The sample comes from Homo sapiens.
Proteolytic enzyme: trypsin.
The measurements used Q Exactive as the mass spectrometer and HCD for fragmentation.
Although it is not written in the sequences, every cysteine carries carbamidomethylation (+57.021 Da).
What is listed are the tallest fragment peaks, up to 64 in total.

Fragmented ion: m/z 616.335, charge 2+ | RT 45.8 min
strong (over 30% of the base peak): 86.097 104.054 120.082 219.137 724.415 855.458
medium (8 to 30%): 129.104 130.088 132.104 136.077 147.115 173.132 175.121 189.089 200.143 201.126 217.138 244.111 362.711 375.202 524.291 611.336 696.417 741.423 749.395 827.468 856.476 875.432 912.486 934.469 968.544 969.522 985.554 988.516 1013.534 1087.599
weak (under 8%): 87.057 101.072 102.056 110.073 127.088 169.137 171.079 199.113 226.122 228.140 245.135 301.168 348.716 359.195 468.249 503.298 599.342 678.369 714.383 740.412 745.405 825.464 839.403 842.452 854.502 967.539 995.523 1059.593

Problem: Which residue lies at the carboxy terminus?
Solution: Leucine or isoleucine (L/I).

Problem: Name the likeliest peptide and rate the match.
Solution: SGRPVNLMGTSL (confidence 99%)

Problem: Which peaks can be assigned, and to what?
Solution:
y1 132.104
y2 219.137
y10 1087.599
b3 301.168
b6 611.336
b7 724.415
b7^2 362.711
b8 855.458
b9 912.486
b10 1013.534
y2-H2O 201.126
y4-H2O 359.195
b10-H2O 995.523
a8 827.468
TS-H2O internal 171.079
TS internal 189.089
LM-CO internal 217.138
LM internal 245.135
imm. L/I 86.097
imm. N 87.057
imm. M 104.054

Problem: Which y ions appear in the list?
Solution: y1, y2 and y10.

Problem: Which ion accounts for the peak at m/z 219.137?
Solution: The ion at m/z 219.137 is y2, corresponding to the last 2 residues (SL), charge 1+.

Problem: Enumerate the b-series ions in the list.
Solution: b3, b6, b7, b8, b9 and b10.

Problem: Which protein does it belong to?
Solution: CDK5 regulatory subunit-associated protein 3 (CDK5RAP3, Q96JB5), residues 495 to 506.